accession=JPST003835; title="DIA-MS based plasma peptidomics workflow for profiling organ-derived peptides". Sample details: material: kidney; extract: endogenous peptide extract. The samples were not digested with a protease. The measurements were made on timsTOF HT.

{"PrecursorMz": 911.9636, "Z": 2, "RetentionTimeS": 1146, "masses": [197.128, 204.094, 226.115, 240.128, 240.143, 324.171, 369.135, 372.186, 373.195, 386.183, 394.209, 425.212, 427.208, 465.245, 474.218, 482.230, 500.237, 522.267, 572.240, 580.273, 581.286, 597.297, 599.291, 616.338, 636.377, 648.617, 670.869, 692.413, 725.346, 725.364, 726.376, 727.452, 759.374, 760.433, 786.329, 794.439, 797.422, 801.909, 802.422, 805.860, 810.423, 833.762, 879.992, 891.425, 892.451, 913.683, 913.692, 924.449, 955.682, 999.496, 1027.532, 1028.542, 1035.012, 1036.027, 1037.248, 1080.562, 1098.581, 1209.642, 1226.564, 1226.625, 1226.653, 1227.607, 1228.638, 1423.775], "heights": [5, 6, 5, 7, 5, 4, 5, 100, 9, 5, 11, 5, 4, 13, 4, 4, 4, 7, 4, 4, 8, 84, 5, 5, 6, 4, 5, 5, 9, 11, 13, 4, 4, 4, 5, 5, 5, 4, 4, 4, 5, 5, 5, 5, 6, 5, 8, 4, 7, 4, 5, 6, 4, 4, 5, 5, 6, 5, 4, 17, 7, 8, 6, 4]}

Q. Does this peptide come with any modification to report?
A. Negative.

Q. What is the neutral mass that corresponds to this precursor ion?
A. M = (m/z − 1.00728) × 2 = 1821.913 Da.

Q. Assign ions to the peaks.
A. 204.094 -> y2 | 372.186 -> y4 | 500.237 -> y5 | 597.297 -> y6 | 725.364 -> y7 | 924.449 -> y9 | 1226.564 -> y13 | 197.128 -> b2 | 1027.532 -> b11 | 1098.581 -> b12 | 1226.625 -> b13 | 580.273 -> y6-17 | 636.377 -> b7-18 | 794.439 -> b9-18 | 1080.562 -> b12-18 | 226.115 -> QP internal | 394.209 -> PQPA internal | 425.212 -> QAQP internal | 465.245 -> PQPAA internal | 1028.542 -> b11 13C

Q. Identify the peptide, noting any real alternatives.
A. PVVLTSGTGSQAQPQPAAN - 99%